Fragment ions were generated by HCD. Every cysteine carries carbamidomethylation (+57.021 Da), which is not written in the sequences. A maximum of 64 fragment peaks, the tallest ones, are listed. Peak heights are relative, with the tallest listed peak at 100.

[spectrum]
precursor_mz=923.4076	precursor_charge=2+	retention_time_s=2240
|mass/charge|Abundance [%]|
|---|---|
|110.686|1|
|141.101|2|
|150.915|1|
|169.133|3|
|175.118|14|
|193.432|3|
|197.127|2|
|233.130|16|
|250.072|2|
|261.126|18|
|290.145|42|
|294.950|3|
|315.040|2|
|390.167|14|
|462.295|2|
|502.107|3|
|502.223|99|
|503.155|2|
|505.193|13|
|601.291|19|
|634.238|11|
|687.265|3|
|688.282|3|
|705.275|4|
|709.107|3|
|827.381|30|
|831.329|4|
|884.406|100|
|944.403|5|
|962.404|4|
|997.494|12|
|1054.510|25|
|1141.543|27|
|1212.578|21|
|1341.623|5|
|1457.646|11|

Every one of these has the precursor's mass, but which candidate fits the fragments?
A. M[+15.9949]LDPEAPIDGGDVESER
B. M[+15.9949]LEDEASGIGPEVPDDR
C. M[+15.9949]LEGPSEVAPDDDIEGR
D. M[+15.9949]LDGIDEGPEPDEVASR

Option B: M[+15.9949]LEDEASGIGPEVPDDR. Counting the matched b and y ions gives 2 for A, 17 for B, 3 for C and 3 for D.

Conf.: very high, 99%
Marked peaks: y1 = 175.118; y2 = 290.145; y4 = 502.223; y5 = 601.291; y7 = 827.381; y8 = 884.406; y9 = 997.494; y10 = 1054.510; y11 = 1141.543; y12 = 1212.578; y13 = 1341.623; b2 = 261.126; b3 = 390.167; b4 = 505.193; b5 = 634.238; b6 = 705.275; b9 = 962.404; b2-CH4SO = 197.127; b6-H2O = 687.265; b9-H2O = 944.403; a2 = 233.130